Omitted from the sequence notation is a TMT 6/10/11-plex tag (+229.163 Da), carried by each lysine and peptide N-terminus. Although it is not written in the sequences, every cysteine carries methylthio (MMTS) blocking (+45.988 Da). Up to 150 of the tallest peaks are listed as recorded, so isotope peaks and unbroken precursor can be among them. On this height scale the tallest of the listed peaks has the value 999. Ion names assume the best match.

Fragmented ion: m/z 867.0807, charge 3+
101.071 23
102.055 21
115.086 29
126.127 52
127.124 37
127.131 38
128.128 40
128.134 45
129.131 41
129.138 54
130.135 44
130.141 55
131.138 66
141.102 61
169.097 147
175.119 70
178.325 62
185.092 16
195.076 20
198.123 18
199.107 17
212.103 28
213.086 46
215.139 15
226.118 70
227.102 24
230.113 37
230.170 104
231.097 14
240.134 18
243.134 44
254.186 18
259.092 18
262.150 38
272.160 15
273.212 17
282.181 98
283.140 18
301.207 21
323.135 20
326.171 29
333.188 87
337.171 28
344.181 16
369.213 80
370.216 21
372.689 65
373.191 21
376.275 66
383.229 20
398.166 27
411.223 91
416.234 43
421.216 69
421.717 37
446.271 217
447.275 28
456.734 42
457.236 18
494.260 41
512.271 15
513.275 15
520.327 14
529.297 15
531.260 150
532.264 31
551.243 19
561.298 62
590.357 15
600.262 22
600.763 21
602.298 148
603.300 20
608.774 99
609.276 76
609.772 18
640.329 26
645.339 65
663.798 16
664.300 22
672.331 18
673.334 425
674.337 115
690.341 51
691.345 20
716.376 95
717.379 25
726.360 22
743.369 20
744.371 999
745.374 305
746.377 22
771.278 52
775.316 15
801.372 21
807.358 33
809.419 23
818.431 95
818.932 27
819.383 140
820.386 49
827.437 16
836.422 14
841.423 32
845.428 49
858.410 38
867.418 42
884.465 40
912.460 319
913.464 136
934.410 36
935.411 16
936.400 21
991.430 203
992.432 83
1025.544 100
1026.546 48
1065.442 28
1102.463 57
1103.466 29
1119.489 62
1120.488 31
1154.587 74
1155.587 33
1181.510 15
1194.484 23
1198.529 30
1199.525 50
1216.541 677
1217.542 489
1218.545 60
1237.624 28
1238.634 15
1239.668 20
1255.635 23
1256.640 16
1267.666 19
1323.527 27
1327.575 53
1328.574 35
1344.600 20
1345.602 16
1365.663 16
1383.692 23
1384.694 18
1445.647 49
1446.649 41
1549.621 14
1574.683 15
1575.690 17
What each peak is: 175.119 y1 +R, 262.150 y2 +S, 333.188 y3 +A, 446.271 y4 +I, 561.298 y5 +D, 690.341 y6 +E, 819.383 y7 +E, 934.410 y8 +D, 991.430 y9 +G, 1119.489 y10 +Q, 1216.541 y11 +P, 608.774 y11²⁺, 1344.600 y12 +Q, 1445.647 y13 +T, 1574.683 y14 +E, 301.207 b1 +A, 416.234 b2 +D, 531.260 b3 +D, 602.298 b4 +A, 673.334 b5 +A, 744.371 b6 +A, 841.423 b7 +P, 912.460 b8 +A, 1025.544 b9 +L, 1154.587 b10 +E, 1255.635 b11 +T, 1383.692 b12 +Q, 672.331 y6-H2O, 801.372 y7-H2O, 1102.463 y10-NH3, 551.243 y10-H2O²⁺, 1198.529 y11-H2O, 1199.525 y11-NH3, 600.262 y11-NH3²⁺, 1327.575 y12-NH3, 663.798 y12-H2O²⁺, 726.360 b6-H2O, 1237.624 b11-H2O, 273.212 a1, 645.339 a5, 716.376 a6, 884.465 a8, 141.102 AP-CO internal, 169.097 AP internal, 198.123 QP-CO internal, 212.103 TQ-H2O internal, 213.086 ET-H2O internal, 215.139 LE-CO internal, 226.118 QP internal, 230.113 TQ internal, 231.097 ET internal, 240.134 AAP internal, 243.134 LE internal, 259.092 EE internal, 272.160 IAS internal, 282.181 PAL internal, 283.140 PQG internal, 326.171 LET-H2O internal, 344.181 LET internal, 398.166 PQGD internal, 411.223 PALE internal, 512.271 PALET internal, 640.329 PALETQ internal, 101.071 imm(Q), 102.055 imm(E), 230.170 cleaved tag, 126.127 reporter ion, 127.124 reporter ion, 127.131 reporter ion, 128.128 reporter ion, 128.134 reporter ion, 129.131 reporter ion, 129.138 reporter ion, 130.135 reporter ion, 130.141 reporter ion, 131.138 reporter ion, 447.275 y4 M+1, 532.264 b3 M+1, 600.763 y11-NH3²⁺ M+1, 603.300 b4 M+1, 609.276 y11²⁺ M+1, 609.772 y11²⁺ M+2, 664.300 y12-H2O²⁺ M+1, 674.337 b5 M+1, 691.345 y6 M+1, 717.379 a6 M+1, 745.374 b6 M+1, 746.377 b6 M+2, 820.386 y7 M+1, 913.464 b8 M+1, 935.411 y8 M+1, 992.432 y9 M+1, 1026.546 b9 M+1, 1103.466 y10-NH3 M+1, 1120.488 y10 M+1, 1155.587 b10 M+1, 1217.542 y11 M+1, 1218.545 y11 M+2, 1238.634 b11-H2O M+1, 1256.640 b11 M+1, 1328.574 y12-NH3 M+1, 1345.602 y12 M+1, 1384.694 b12 M+1, 1446.649 y13 M+1, 1575.690 y14 M+1
Proposed peptides: {"ADDAAAPALETQPQGDEEDIASR": "confident, 99%"}
Formula: C104[13C]4H172N29[15N]O44
Theoretical neutral mass: 2598.2248 Da
Precursor mass error: -1.8 ppm
Backbone bonds with an ion: 22 of 22
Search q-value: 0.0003
Protein's organism: Mus musculus
Neutral mass: 2598.220 Da
Residues the ladder does not order: none

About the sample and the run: The sample was obtained from Mus musculus. Recorded for this sample: strain: C57BL/6J; material: quadriceps muscle; extract: TiO2 phosphopeptide enrichment (acetyl-lysine flow-through); sex: female; mixed groups: young, aged, aged + Corylin, pooled reference. The digesting enzyme was trypsin. MS instrument: Orbitrap Fusion Lumos.